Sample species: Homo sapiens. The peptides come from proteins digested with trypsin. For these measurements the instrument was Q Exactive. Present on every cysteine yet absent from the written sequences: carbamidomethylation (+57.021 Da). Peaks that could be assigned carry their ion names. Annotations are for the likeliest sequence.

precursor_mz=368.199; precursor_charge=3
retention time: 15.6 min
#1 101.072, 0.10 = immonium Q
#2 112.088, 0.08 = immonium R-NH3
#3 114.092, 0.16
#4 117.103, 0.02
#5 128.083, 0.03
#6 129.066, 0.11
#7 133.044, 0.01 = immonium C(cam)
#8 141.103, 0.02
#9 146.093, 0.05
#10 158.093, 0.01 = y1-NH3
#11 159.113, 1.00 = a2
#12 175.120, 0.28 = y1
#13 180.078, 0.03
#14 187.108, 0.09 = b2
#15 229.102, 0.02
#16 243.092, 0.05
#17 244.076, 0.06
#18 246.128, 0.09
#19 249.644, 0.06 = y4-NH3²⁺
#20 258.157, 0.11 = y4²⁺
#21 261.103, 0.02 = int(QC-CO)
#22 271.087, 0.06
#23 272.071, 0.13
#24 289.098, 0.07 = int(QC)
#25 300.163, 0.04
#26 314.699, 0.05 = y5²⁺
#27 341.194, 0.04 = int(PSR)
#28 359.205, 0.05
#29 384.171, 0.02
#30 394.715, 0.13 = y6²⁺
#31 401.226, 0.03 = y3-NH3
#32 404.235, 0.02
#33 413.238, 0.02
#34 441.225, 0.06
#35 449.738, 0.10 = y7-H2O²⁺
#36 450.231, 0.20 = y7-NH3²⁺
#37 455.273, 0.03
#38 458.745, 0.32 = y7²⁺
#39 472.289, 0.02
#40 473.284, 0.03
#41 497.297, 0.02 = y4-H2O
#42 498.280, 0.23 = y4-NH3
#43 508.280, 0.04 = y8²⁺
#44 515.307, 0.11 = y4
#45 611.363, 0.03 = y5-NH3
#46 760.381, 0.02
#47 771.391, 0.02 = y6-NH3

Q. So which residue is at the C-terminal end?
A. R (arginine).

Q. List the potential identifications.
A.
#1 SVQCLPSRR, very high

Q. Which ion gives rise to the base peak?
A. It is a2 at m/z 159.113: the first 2 residues (SV), charge 1+, minus CO.

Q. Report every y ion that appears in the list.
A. y1, y4, y5, y6, y7 and y8.